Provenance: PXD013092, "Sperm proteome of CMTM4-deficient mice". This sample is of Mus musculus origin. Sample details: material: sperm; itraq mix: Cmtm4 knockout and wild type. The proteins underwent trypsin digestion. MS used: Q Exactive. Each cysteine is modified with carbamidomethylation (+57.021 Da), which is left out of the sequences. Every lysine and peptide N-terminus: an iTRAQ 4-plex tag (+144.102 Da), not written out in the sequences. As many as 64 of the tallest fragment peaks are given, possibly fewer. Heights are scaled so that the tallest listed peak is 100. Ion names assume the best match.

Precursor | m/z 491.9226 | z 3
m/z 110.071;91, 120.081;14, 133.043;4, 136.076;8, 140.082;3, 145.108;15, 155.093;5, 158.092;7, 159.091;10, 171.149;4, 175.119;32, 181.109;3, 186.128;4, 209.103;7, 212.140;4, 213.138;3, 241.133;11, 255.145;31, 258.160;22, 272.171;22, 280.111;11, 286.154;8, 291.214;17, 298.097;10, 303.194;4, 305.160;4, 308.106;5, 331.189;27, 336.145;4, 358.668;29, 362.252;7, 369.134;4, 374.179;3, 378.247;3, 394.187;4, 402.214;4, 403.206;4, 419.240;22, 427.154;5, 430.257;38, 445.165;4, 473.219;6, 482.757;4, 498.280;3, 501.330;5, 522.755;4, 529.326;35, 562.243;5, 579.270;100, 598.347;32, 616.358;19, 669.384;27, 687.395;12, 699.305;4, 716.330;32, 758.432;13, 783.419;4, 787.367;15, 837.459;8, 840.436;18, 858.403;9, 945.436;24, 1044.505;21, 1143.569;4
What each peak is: {"175.119": "y1", "272.171": "y2", "419.240": "y3", "579.270": "y4", "716.330": "y5", "358.668": "y5++", "787.367": "y6", "394.187": "y6++", "858.403": "y7", "945.436": "y8", "473.219": "y8++", "1044.505": "y9", "522.755": "y9++", "1143.569": "y10", "331.189": "b1", "430.257": "b2", "529.326": "b3", "616.358": "b4", "687.395": "b5", "758.432": "b6", "158.092": "y1-NH3", "255.145": "y2-NH3", "402.214": "y3-NH3", "562.243": "y4-NH3", "699.305": "y5-NH3", "598.347": "b4-H2O", "669.384": "b5-H2O", "303.194": "a1", "501.330": "a3", "181.109": "int(AH-CO)", "209.103": "int(AH)", "280.111": "int(CF-CO)", "298.097": "int(HC)", "308.106": "int(CF)", "369.134": "int(AHC)", "445.165": "int(HCF)", "110.071": "imm(H)", "120.081": "imm(F)", "133.043": "imm(C(cam))", "159.091": "imm(W)", "145.108": "tag ion"}
Proposed sequence: WVVSAAHCFPR
Assignment confidence: confident, 99%
Calculated monoisotopic mass: 1472.7469 Da; Error: -0.6 ppm; Matched intensity: 83%; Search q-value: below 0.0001; Protein match: Prostasin (Prss8, Q9ESD1); Residues: 79-89; Order not shown by the fragments: none